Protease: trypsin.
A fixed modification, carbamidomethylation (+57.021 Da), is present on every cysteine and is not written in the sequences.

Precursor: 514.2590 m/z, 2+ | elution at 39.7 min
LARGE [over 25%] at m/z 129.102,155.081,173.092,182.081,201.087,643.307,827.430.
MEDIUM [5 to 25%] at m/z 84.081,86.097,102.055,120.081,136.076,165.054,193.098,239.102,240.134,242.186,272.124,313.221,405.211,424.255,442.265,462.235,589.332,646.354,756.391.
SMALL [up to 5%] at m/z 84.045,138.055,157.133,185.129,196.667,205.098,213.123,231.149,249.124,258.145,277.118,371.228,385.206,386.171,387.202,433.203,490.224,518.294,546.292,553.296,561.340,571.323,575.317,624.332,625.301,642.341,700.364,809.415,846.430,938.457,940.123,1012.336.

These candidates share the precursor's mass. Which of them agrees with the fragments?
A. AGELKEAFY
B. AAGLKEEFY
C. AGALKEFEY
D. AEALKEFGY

D
b and y ions that find a matching peak: 2 for A, 2 for B, 2 for C and 11 for D.

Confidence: 0.99
Peak labels:
- 182.081: y1+
- 239.102: y2+
- 386.171: y3+
- 643.307: y5+
- 756.391: y6+
- 827.430: y7+
- 201.087: b2+
- 272.124: b3+
- 385.206: b4+
- 642.341: b6+
- 846.430: b8+
- 625.301: y5-H2O+
- 809.415: y7-H2O+
- 405.211: y7-H2O++
- 938.457: y8-H2O+
- 624.332: b6-H2O+
- 173.092: a2+
- 157.133: int(AL-CO)
- 185.129: int(AL)
- 205.098: int(FG)
- 240.134: int(KE-H2O)
- 242.186: int(LK)
- 249.124: int(EF-CO)
- 258.145: int(KE)
- 277.118: int(EF)
- 313.221: int(ALK)
- 371.228: int(LKE)
- 442.265: int(EALK)
- 462.235: int(KEFG)
- 518.294: int(LKEF)
- 84.045: imm E-H2O
- 84.081: imm K-NH3
- 86.097: imm L/I
- 102.055: imm E
- 120.081: imm F
- 136.076: imm Y